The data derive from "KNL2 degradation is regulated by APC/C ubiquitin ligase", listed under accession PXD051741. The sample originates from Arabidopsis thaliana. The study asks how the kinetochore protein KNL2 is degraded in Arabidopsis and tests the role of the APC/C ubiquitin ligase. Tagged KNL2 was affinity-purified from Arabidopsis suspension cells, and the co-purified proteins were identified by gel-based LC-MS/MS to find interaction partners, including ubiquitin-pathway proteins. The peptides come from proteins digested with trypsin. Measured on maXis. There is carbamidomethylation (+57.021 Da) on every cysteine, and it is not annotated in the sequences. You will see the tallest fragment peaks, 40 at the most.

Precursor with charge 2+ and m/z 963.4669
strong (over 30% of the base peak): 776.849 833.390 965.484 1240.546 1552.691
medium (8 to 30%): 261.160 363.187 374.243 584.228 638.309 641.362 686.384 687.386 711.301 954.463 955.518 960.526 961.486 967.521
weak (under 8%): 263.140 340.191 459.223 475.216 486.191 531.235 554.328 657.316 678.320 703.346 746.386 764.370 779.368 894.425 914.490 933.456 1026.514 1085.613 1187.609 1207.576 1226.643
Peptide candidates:
  LFLPTNPENQDFFSEK, 90%
Chemical formula: C89H128N20O28
Theoretical neutral mass: 1924.9207 Da
Mass error: -0.8 ppm
Matched intensity: 50%
Bonds covered: 4 of 15
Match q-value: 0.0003
Stretches of unproven order: L1-F2, P4-N6, P7-F13, S14-K16
Fragment matches: 363.19 y3; 1240.55 y10; 1552.69 y13; 776.85 y13²⁺; 833.39 y14²⁺; 261.16 b2; 374.24 b3; 686.38 b6; 554.33 b5-H2O; 954.46 precursor-H2O²⁺; 584.23 int PENQD